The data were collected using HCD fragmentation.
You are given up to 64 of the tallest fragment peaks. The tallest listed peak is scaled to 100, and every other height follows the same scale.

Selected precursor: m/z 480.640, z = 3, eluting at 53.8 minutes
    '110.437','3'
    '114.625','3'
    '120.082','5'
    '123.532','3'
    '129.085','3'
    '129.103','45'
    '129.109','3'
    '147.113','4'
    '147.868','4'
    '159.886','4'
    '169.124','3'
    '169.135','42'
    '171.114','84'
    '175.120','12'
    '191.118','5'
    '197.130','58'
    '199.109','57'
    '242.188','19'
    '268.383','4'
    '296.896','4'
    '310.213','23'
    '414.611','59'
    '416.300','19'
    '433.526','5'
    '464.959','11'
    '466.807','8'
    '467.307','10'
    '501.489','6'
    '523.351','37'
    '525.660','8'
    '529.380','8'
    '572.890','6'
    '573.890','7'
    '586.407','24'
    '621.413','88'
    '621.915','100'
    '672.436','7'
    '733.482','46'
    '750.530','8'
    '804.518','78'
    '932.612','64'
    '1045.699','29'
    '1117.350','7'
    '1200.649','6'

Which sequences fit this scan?
* PTPVIKAFGILKR (confidence 90%)

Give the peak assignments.
120.08 -> immonium F, 169.14 -> int(PV-28), 171.11 -> a2, 175.12 -> y1, 197.13 -> int(PV), 199.11 -> b2, 242.19 -> int(IK), 310.21 -> int(PVI), 414.61 -> y11^3, 416.30 -> y3, 466.81 -> y8^2, 523.35 -> y9^2, 529.38 -> y4, 572.89 -> y10^2, 586.41 -> y5, 621.41 -> y11^2, 621.92 -> y11^2 isotope, 733.48 -> y6, 804.52 -> y7, 932.61 -> y8, 1045.70 -> y9